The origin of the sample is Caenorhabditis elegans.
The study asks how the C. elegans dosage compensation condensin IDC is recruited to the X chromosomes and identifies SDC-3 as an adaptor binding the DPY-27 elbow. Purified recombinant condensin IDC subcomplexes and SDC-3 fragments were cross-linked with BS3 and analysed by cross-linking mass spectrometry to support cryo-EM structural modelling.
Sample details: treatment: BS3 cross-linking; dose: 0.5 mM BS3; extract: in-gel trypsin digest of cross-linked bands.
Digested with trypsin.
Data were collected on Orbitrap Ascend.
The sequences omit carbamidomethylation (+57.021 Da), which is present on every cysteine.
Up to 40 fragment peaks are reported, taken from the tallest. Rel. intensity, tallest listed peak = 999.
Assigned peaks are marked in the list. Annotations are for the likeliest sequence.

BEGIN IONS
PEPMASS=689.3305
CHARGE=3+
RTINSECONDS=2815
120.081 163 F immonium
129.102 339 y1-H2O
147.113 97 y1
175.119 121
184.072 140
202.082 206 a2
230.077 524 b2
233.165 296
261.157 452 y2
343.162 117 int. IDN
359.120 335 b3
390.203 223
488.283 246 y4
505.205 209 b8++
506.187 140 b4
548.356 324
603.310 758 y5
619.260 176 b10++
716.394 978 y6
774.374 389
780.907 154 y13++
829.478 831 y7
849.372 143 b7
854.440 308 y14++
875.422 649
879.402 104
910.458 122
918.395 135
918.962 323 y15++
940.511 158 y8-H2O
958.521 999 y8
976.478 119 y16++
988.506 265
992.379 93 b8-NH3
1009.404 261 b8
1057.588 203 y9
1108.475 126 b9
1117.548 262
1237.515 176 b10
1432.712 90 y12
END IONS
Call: NDEFKSQCVELIDNINK - 0.99
Theoretical neutral mass: 2064.9786 Da | Matched intensity: 74% | Bond coverage: 14 of 16 | Source protein: Condensin complex subunit 1 (dpy-28, Q9U2M1) | Position in protein: 1388-1404 | Protein's organism: Caenorhabditis elegans | Order not shown by the fragments: S6-Q7, N14-I15